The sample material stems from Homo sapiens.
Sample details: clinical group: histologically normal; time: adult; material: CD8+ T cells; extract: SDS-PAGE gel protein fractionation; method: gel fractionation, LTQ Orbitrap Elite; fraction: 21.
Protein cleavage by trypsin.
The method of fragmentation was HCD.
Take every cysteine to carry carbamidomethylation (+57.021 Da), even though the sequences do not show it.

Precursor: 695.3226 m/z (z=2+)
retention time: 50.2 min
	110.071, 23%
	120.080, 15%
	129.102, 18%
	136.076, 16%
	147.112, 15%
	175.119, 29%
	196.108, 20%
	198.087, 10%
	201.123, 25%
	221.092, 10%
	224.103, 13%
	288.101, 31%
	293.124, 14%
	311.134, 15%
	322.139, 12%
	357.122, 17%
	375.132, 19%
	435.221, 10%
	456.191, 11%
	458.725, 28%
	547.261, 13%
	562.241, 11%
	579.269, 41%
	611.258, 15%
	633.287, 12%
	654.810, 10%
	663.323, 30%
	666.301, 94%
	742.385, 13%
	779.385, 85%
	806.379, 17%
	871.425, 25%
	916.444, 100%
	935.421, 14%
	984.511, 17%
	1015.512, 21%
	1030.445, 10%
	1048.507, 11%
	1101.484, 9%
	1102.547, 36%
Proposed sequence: [Acetyl]-NMSVHLSPCFR
Confidence: 99%
Lower-ranked matches: nothing close
Chemical formula: C59H92N18O17S2
Theoretical neutral mass: 1388.6329 Da
Intensity explained: 64%
Backbone bonds with an ion: 7 of 10
Protein: Small ribosomal subunit protein uS17 (RPS11, P62280)
Residues: 108-118
Protein's organism: Homo sapiens
Neutral mass: 1388.631 Da
Order not shown by the fragments: N1-M2, P8-F10
Peak annotations: 110.071 imm(H) | 120.080 imm(F) | 175.119 y1+ | 201.123 int. LS | 288.101 b2+ | 357.122 b3-H2O+ | 375.132 b3+ | 456.191 b4-H2O+ | 458.725 y7++ | 562.241 y4-NH3+ | 579.269 y4+ | 611.258 b5+ | 666.301 y5+ | 779.385 y6+ | 916.444 y7+ | 1015.512 y8+ | 1102.547 y9+